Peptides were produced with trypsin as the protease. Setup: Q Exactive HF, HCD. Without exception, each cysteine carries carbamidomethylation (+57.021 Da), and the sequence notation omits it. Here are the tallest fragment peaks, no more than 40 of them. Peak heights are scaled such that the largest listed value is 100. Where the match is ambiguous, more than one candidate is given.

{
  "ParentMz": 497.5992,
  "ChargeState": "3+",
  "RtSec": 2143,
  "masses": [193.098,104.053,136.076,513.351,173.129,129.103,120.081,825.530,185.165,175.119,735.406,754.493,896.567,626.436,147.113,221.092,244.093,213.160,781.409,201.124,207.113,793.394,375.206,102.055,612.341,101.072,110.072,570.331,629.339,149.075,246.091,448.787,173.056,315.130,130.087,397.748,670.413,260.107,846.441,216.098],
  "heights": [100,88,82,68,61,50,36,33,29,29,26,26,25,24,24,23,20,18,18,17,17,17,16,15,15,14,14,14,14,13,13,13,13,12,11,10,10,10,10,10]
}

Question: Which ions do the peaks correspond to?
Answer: 175.119: y1 +R | 513.351: y4 +PIK | 626.436: y5 +L | 754.493: y6 +Q | 825.530: y7 +A | 896.567: y8 +A | 448.787: y8++ | 570.331: y10++ +NE | 221.092: b2 +GY | 193.098: a2 | 216.098: int NE-CO | 244.093: int NE | 246.091: int MN | 315.130: int NEA | 101.072: imm(Q) | 102.055: imm(E) | 104.053: imm(M) | 136.076: imm(Y)

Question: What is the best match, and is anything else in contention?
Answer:
  GYMNEAAQLPIKR (confident)

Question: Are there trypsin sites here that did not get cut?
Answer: Yes; the enzyme missed 1, after K12.

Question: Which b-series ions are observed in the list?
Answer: b2.